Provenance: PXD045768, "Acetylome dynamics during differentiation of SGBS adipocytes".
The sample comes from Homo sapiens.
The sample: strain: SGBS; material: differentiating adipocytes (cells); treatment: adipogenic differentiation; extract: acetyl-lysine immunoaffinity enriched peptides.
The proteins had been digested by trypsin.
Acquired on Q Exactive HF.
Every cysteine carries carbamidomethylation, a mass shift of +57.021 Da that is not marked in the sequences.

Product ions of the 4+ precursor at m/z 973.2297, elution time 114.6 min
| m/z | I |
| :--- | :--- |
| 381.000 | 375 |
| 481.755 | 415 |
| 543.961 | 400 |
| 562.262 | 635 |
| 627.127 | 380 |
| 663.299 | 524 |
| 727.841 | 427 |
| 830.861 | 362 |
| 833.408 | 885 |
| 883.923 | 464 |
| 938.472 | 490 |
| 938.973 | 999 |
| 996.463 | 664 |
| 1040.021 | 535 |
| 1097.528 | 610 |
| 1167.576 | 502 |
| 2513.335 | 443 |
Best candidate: HPLTFDVNNPLHLDYVMAAANLFAQTYGLTGSQDR
Match confidence: tentative
Peaks accounted for: y5 562.262, y6 663.299, y8 833.408, y9 996.463, y10 1097.528, b16^2 938.472, b21^2 1167.576, b16^2 13C 938.973